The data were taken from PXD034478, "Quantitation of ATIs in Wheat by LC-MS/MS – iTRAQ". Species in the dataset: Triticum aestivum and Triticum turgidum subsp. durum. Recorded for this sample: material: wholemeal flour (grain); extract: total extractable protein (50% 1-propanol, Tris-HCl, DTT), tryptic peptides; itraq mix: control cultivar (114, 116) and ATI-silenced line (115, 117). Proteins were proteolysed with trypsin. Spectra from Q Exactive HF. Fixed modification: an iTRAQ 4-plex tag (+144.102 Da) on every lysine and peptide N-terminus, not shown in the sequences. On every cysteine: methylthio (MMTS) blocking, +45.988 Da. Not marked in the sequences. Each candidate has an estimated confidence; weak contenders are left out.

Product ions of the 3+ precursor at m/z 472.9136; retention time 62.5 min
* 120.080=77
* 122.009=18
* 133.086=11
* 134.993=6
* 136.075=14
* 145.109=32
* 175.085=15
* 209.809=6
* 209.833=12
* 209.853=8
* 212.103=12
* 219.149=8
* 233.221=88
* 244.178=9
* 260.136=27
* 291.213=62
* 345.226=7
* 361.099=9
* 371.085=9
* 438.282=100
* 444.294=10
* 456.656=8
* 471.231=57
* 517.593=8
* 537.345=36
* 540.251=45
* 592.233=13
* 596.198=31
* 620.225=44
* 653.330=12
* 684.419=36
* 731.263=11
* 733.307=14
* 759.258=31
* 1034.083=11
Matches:
- DPNCIFVFK, probability 0.99
Modified residues: only the fixed ones; Elemental formula: C60[13C]6H101N13[15N]2O15S2; Monoisotopic mass: 1415.7185 Da; Bonds covered: 7 of 8; Stretches of unproven order: P2-N3
Marked peaks: imm F (120.08), whole tag (145.11), int(PN) (212.10), b1 (260.14), y1 (291.21), int(PNC) (361.10), y2 (438.28), b3 (471.23), y3 (537.35), a4 (592.23), b4 (620.23), y4 (684.42), b5 (733.31)